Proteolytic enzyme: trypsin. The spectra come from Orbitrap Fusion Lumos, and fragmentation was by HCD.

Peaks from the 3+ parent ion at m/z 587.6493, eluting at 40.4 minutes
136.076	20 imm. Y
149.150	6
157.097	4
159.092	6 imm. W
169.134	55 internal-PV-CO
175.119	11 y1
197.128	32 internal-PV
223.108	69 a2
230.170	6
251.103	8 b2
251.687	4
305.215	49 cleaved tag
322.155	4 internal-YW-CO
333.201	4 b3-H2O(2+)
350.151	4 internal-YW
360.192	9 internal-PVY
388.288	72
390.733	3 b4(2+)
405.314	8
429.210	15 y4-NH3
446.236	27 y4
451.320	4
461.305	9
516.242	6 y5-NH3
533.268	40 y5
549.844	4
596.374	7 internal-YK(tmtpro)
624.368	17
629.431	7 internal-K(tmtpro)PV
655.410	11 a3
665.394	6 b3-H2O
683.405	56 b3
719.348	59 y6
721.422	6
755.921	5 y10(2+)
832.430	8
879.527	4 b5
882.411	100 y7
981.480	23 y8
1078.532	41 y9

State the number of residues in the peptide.
It has 12 residues.

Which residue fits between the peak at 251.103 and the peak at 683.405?
The difference is 432.302, which corresponds to lysine (K) with a TMTpro tag, residue mass 432.302.

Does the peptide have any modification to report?
Yes, it has a TMTpro tag on K3.

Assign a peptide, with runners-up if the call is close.
SYK(tmtpro)PVYWSPSSR (99%)

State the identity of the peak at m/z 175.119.
Peak m/z 175.119 -> y1: the last residue (R), charge 1+.

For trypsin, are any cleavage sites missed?
The peptide contains none.